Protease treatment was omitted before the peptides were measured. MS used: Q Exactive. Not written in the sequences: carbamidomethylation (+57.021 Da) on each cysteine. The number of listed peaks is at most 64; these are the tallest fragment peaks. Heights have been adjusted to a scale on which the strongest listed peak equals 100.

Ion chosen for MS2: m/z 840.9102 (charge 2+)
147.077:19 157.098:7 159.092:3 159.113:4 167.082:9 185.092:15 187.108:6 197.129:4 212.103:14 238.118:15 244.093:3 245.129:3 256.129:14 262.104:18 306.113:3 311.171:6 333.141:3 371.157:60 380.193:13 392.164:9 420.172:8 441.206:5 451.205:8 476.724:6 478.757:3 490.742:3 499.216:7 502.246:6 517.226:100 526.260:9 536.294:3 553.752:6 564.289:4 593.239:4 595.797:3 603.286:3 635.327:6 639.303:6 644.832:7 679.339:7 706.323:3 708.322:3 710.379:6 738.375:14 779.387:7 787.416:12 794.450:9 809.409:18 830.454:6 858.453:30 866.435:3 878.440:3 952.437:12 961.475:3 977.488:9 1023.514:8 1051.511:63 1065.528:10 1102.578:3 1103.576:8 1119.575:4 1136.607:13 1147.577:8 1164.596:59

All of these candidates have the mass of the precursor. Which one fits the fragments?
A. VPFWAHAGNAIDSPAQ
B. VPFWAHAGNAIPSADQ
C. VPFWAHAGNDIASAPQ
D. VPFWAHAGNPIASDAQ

B = VPFWAHAGNAIPSADQ. b and y ions with a match: 10 for A, 13 for B, 6 for C and 9 for D.

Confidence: 99%
Peak labels:
| m/z | ion |
|---|---|
| 147.077 | y1 |
| 262.104 | y2 |
| 333.141 | y3 |
| 420.172 | y4 |
| 517.226 | y5 |
| 197.129 | b2 |
| 738.375 | b6 |
| 809.409 | b7 |
| 866.435 | b8 |
| 490.742 | b9++ |
| 1051.511 | b10 |
| 526.260 | b10++ |
| 1164.596 | b11 |
| 244.093 | y2-H2O |
| 499.216 | y5-H2O |
| 1147.577 | b11-NH3 |
| 710.379 | a6 |
| 1023.514 | a10 |
| 1136.607 | a11 |
| 157.098 | internal PS-CO |
| 167.082 | internal PS-H2O |
| 185.092 | internal PS |
| 238.118 | internal PSA-H2O |
| 245.129 | internal PF |
| 256.129 | internal PSA |
| 371.157 | internal PSAD |
| 502.246 | internal PFWA |
| 639.303 | internal PFWAH |
| 159.092 | immonium W |